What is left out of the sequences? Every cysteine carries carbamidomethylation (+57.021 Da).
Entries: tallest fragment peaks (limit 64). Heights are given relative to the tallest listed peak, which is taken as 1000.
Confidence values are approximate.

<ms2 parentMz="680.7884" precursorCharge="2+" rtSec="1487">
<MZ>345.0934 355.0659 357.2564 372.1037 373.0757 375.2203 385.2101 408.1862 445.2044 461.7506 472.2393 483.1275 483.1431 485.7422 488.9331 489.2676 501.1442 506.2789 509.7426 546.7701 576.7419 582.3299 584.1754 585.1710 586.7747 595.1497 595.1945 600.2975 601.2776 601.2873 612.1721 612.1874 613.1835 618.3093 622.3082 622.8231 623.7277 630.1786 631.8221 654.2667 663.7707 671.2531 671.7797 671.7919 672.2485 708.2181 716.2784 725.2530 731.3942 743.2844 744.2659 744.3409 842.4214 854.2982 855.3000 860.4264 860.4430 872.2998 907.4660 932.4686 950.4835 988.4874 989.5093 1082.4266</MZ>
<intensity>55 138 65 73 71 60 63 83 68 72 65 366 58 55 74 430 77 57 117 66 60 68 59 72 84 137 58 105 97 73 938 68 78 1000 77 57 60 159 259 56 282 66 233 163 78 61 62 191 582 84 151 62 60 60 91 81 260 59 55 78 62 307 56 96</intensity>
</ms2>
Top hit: EY[+79.9663]QEIENLDK (99%)
Modifications: phosphorylation on Y2
Formula: C55H86N13O25P
Theoretical neutral mass: 1359.5595 Da
Mass error: +2.0 ppm
Matched intensity: 60%
Cleavages seen: 6 of 9
From protein: ASNSD1 upstream open reading frame protein (ASDURF, L0R819)
Protein's organism: Homo sapiens
Matched peaks: {"y3": 375.2203, "y4": 489.2676, "y5": 618.3093, "y6": 731.3942, "y7": 860.4430, "y8": 988.4874, "b2": 373.0757, "b3": 501.1442, "b4": 630.1786, "b6": 872.2998, "y4-NH3": 472.2393, "y5-H2O": 600.2975, "y5-NH3": 601.2873, "y7-H2O": 842.4214, "y8-H2O^2": 485.7422, "b2-H2O": 355.0659, "b3-H2O": 483.1275, "b4-H2O": 612.1721, "b5-H2O": 725.2530, "b6-H2O": 854.2982, "b8-NH3": 1082.4266, "parent-H2O^2": 671.7797}

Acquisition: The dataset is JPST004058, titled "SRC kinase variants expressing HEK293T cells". Derived from Homo sapiens. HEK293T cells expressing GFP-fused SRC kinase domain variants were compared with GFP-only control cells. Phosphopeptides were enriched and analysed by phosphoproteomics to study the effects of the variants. Conditions of this sample: strain: HEK293T; material: cell lysate; extract: TiO2 phosphopeptide enrichment. Protein cleavage by trypsin.